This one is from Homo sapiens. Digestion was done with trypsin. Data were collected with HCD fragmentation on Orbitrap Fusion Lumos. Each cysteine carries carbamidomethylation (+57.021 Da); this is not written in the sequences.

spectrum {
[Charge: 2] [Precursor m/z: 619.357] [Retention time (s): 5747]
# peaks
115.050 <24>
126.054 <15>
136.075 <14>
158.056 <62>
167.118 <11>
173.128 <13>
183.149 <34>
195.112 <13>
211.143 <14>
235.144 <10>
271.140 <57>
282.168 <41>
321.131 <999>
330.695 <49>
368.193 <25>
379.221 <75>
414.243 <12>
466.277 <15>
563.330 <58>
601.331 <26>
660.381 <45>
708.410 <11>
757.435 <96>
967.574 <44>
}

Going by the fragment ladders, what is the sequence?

For the precursor at m/z 619.357 in charge state 2+, the neutral mass is 1236.699 Da.

With water plus a proton (19.018) as the starting point, the y ladder from the C-terminus reads:
y ion 466.277: +447.259 = an unread stretch
y ion 563.330: +97.053 = P
y ion 660.381: +97.051 = P
y ion 757.435: +97.054 = P
y ion 967.574: +210.139 = maybe L/I + P; order not shown
From the last y ion up to MH+: 270.13 = maybe N + R; order not shown

b-ion ladder, read starting at the N-terminus, from a single proton (1.007):
b1 158.056: +157.049 = N with the terminal +43.01
b2 271.140: +113.084 = L/I
b3 368.193: +97.053 = P

Given the precursor mass, the b ion at 368.193 and the y ion at 757.435 break bonds that are 113.09 apart: L/I

Putting the steps together: (+43.01)-NLPLPPP<gap 447.259>. This is not a full sequence. L is written for L/I.

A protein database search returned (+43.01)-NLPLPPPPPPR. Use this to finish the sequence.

The gap of 447.259 is PPPR, calculated 447.259.
Calculated mass 1236.698 Da; observed 1236.699 Da.

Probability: 0.90
Ion assignments: [(466.277, "y4"), (563.330, "y5"), (282.168, "y5²⁺"), (660.381, "y6"), (330.695, "y6²⁺"), (757.435, "y7"), (379.221, "y7²⁺"), (967.574, "y9"), (158.056, "b1"), (271.140, "b2"), (368.193, "b3")]